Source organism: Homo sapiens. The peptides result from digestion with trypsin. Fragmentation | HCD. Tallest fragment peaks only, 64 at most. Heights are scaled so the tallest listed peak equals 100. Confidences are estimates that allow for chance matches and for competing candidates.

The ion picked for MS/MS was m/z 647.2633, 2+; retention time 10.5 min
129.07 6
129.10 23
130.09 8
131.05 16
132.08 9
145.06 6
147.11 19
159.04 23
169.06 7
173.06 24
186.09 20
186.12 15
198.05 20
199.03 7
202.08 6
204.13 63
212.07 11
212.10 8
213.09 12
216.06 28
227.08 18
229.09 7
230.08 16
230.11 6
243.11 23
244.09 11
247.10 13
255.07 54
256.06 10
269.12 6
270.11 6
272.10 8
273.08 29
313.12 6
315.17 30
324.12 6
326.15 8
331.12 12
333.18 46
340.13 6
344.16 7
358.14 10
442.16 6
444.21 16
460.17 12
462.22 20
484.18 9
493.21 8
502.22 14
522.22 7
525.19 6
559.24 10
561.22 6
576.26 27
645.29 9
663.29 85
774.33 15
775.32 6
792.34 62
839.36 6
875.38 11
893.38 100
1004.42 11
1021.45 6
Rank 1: [+43.0058]-DGGQTESNEEGK
Certainty: 99%
Mods: carbamylation on the N-terminus | Elemental formula: C48H76N16O26 | Theoretical neutral mass: 1292.5117 Da | From protein: Ubiquitin-associated protein 2-like (UBAP2L, Q14157) | Protein positions: 110-121 | Taxon: Homo sapiens | Measured neutral mass: 1292.512 Da | Order not shown by the fragments: none
Fragment ions:
129.10 y1-H2O
130.09 y1-NH3
131.05 a1
147.11 y1
159.04 b1
186.09 internal GQ
186.12 y2-H2O
198.05 b2-H2O
202.08 internal SN
204.13 y2
212.10 internal QT-H2O
216.06 b2
230.11 internal QT
243.11 internal GGQ
244.09 internal NE
255.07 b3-H2O
273.08 b3
313.12 internal ESN-H2O
315.17 y3-H2O
331.12 internal ESN
333.18 y3
344.16 internal GGQT
444.21 y4-H2O
460.17 internal ESNE
462.22 y4
484.18 b5-H2O
502.22 y9-H2O++
559.24 y5-NH3
576.26 y5
645.29 y6-H2O
663.29 y6
774.33 y7-H2O
792.34 y7
875.38 y8-H2O
893.38 y8
1004.42 y9-NH3
1021.45 y9